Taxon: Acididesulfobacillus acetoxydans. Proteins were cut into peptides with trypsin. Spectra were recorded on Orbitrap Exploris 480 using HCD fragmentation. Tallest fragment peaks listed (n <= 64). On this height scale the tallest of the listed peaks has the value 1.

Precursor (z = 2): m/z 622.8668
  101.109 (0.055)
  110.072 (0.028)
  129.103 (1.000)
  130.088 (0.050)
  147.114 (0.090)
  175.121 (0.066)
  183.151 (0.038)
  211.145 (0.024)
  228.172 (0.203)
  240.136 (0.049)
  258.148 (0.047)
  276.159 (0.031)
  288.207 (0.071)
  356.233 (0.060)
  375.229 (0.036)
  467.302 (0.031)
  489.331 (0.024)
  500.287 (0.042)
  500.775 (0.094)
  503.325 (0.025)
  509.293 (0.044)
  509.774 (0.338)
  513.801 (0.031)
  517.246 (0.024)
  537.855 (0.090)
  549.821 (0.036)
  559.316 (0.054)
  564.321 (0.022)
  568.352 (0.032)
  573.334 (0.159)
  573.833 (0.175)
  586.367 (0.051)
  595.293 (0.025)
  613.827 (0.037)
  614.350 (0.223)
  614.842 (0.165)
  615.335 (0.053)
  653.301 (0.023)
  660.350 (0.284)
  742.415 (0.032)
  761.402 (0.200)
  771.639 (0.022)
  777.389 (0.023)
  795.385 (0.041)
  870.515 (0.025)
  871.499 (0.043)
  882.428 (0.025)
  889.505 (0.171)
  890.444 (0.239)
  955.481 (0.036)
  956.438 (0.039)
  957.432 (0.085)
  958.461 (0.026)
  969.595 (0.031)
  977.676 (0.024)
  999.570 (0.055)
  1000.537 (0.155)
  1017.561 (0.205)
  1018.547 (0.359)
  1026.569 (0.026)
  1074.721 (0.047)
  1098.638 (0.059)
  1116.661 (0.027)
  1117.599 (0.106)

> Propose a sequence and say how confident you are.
{"VKQGDTLKVEK": 0.99}

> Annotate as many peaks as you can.
101.109 immonium K, 129.103 y1-H2O, 130.088 y1-NH3, 147.114 y1, 211.145 b2-NH3, 228.172 b2, 258.148 y2-H2O, 276.159 y2, 356.233 b3, 375.229 y3, 500.287 y9-H2O²⁺, 500.775 y9-NH3²⁺, 503.325 y4, 509.293 y9²⁺, 549.821 b10²⁺, 564.321 y10-H2O²⁺, 573.334 y10²⁺, 573.833 y10²⁺ iso1, 614.350 parent-NH3²⁺, 742.415 b7, 870.515 b8, 871.499 y8-H2O, 889.505 y8, 969.595 b9, 999.570 y9-H2O, 1000.537 y9-NH3, 1017.561 y9, 1098.638 b10

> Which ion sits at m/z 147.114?
What appears at m/z 147.114 is y1, namely the last residue (K), charge 1+.

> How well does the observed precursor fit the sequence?
m/z calculated: 622.8641. Resulting error: +4.4 ppm.